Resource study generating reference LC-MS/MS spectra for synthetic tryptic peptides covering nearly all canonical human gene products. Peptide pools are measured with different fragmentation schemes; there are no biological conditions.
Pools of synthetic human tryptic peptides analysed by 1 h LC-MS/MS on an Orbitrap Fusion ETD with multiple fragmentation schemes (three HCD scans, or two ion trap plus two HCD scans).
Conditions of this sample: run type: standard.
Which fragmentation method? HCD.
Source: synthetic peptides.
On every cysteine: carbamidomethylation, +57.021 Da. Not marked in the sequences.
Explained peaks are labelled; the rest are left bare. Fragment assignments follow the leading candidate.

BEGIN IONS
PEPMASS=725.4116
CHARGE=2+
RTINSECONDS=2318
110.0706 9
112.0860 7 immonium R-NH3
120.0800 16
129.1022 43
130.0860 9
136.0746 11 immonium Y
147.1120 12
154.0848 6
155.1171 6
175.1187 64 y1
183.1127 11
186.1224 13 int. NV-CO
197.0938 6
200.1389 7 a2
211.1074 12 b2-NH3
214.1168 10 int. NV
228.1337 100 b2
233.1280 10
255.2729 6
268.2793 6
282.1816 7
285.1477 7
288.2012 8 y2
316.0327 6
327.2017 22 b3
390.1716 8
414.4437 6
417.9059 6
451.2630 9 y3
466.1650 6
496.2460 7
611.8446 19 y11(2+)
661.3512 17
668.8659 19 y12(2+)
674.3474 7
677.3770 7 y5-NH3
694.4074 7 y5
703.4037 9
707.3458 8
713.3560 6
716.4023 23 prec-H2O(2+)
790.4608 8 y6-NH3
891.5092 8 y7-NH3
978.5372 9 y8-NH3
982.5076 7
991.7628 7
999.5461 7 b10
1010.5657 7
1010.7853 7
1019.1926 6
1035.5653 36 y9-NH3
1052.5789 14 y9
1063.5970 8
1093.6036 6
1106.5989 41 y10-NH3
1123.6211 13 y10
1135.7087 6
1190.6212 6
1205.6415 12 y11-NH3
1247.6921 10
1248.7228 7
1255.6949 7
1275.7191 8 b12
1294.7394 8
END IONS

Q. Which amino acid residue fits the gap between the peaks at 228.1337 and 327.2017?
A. The gap is 99.0680, which matches valine (V), residue mass 99.0684.

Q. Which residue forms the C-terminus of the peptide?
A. Arginine (R).

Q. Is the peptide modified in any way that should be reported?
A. None.

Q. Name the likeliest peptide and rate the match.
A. LNVAGSTLSRYLR (confident)